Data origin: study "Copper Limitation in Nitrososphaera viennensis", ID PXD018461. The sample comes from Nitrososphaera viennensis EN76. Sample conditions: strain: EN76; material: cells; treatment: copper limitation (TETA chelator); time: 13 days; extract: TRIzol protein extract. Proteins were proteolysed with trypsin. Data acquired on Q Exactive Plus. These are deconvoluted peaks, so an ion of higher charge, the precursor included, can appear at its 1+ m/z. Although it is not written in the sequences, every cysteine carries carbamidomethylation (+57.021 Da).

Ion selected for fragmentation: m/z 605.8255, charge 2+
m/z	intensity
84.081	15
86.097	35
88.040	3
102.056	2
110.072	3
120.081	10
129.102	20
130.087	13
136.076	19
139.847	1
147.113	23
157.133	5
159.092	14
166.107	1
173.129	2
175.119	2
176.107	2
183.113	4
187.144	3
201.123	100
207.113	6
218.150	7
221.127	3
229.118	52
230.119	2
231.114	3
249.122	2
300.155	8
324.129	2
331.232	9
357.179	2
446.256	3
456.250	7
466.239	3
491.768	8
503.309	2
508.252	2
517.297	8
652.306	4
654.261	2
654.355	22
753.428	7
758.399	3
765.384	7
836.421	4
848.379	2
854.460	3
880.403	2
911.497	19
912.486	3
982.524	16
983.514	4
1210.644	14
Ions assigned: y1 at 147.113 | y2 at 218.150 | y3 at 331.232 | y4 at 446.256 | y5 at 517.297 | y6 at 654.355 | y7 at 753.428 | y8 at 854.460 | y9 at 911.497 | y9^2 at 456.250 | y10 at 982.524 | y10^2 at 491.768 | b2 at 229.118 | b3 at 300.155 | b4 at 357.179 | b8 at 765.384 | b9 at 880.403 | y1-18 at 129.102 | y1-17 at 130.087 | a1 at 88.040 | a2 at 201.123 | parent at 1210.644 | internal-HAD at 324.129 | K-17 immonium at 84.081 | L/I immonium at 86.097 | H immonium at 110.072
Best candidate: DLAGTVHADLAK (0.99)
Modified residues: none
Elemental formula: C52H87N15O18
Theoretical neutral mass: 1209.6354 Da
Mass error: +0.9 ppm
Matched intensity: 79%
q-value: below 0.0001
Protein match: GTP binding protein (NVIE_013600, A0A060HG46)
Position in protein: 366-377
Measured neutral mass: 1209.636 Da